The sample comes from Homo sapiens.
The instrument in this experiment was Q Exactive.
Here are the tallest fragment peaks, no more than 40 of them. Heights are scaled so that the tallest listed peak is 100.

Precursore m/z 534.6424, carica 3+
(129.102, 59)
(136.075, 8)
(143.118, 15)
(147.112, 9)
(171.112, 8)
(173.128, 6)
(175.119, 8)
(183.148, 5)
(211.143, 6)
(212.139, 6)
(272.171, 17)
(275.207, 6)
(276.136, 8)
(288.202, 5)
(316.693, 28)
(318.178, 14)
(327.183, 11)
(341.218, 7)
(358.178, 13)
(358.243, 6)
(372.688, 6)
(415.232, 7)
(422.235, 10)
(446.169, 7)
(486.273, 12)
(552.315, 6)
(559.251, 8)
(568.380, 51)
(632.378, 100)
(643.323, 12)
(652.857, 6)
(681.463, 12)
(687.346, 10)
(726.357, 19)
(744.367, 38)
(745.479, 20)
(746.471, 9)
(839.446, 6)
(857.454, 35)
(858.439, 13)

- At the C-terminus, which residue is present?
  That is lysine (K).

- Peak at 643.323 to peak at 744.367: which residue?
  The spacing comes out at 101.044. That corresponds to threonine (T), residue mass 101.048.

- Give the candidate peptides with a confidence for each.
  GLKPSC(cam)TIIPLM(ox)KK (confidence 99%)

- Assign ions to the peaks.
  147.112 (y1); 275.207 (y2); 632.378 (y5); 316.693 (y5²⁺); 171.112 (b2); 643.323 (b6); 744.367 (b7); 372.688 (b7²⁺); 857.454 (b8); 129.102 (y1-H2O); 358.243 (y3-CH4SO); 568.380 (y5-CH4SO); 681.463 (y6-CH4SO); 726.357 (b7-H2O); 839.446 (b8-H2O); 143.118 (a2); 183.148 (int. IP-CO); 211.143 (int. IP); 276.136 (int. M(ox)K); 358.178 (int. PLM(ox)); 446.169 (int. PSC(cam)T); 486.273 (int. PLM(ox)K); 559.251 (int. PSC(cam)TI)

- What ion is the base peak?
  m/z 632.378, ion y5, the last 5 residues (PLMKK), charge 1+.

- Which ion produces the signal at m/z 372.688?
  The ion b7²⁺ accounts for m/z 372.688: the first 7 residues (GLKPSCT), charge 2+.

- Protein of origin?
  Fatty acid synthase (FASN, P49327), residues 774 to 787.